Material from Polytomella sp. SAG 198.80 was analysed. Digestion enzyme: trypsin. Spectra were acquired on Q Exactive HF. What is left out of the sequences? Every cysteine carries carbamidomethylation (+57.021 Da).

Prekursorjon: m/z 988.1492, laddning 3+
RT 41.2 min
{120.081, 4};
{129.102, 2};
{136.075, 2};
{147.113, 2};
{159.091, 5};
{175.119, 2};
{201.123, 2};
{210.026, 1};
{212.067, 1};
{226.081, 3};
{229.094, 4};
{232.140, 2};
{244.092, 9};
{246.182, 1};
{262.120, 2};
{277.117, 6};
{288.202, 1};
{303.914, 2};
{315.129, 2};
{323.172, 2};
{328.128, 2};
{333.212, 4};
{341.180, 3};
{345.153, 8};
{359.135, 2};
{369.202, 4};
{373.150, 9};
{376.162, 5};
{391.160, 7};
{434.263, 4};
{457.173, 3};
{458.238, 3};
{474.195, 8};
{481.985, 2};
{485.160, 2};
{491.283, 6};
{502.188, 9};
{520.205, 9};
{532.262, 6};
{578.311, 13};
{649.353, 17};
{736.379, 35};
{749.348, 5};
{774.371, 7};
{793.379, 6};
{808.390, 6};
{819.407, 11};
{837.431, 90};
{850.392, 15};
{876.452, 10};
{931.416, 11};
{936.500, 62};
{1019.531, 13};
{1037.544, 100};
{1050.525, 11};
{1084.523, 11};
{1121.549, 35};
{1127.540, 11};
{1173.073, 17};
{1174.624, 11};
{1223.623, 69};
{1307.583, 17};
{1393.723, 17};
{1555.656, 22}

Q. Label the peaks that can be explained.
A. 147.11 y1 +K | 246.18 y2 +V | 333.21 y3 +S | 434.26 y4 +T | 491.28 y5 +G | 578.31 y6 +S | 649.35 y7 +A | 736.38 y8 +S | 837.43 y9 +T | 936.50 y10 +V | 1037.54 y11 +T | 1223.62 y12 +W | 1393.72 y14 +GL | 876.45 y17^2 +KET | 244.09 b2 +EN | 391.16 b3 +F | 520.21 b4 +E | 129.10 y1-18 | 819.41 y9-18 | 1019.53 y11-18 | 226.08 b2-18 | 373.15 b3-18 | 502.19 b4-18 | 931.42 b9-18 | 201.12 internal-VT | 262.12 internal-NF | 277.12 internal-FE | 458.24 internal-TGLW | 120.08 imm F | 159.09 imm W

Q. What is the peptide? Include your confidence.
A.
  ENFEVTGATFDKETGLWTVTSASGTSVK (firm, 99%)

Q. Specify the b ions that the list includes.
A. b2, b3 and b4.

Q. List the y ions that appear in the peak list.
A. y1, y2, y3, y4, y5, y6, y7, y8, y9, y10, y11, y12, y14 and y17.